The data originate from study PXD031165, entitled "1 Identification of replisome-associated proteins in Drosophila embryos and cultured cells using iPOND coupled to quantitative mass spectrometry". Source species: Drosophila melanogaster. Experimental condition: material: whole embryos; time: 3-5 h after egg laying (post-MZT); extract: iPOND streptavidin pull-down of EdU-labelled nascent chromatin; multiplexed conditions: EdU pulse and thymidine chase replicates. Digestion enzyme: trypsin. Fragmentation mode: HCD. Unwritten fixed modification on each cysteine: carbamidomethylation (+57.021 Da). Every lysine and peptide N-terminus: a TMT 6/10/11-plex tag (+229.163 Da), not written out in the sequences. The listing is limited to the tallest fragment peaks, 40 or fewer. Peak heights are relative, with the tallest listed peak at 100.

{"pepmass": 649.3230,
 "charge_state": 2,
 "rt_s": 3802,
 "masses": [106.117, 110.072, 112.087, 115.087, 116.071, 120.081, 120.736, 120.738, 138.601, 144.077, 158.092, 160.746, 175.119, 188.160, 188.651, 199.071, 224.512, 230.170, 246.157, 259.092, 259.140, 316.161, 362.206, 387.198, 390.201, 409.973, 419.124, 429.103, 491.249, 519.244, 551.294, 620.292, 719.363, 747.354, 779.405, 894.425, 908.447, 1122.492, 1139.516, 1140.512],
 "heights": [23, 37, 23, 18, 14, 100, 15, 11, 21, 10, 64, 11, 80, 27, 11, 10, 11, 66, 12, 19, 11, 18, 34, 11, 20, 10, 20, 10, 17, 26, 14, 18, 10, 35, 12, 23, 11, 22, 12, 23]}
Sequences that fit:
1. CEEVFAGTR | 99%
Modifications: only the fixed ones
Molecular formula: C52[13C]4H89N14[15N]O18S
Calculated monoisotopic mass: 1296.6335 Da
Precursor error: -1.6 ppm
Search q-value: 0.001
From protein: LD24714p (Prp40, Q9VQK5)
Precursor neutral mass: 1296.631 Da
Order not shown by the fragments: E3-V4, A6-T8
Identified fragments: 175.119 = y1; 551.294 = y5; 779.405 = y7; 908.447 = y8; 390.201 = b1; 519.244 = b2; 747.354 = b4; 894.425 = b5; 158.092 = y1-NH3; 259.140 = y2-NH3; 316.161 = y3-NH3; 387.198 = y4-NH3; 362.206 = a1; 491.249 = a2; 620.292 = a3; 719.363 = a4; 259.092 = internal EE; 112.087 = R-NH3 immonium; 120.081 = F immonium; 230.170 = intact tag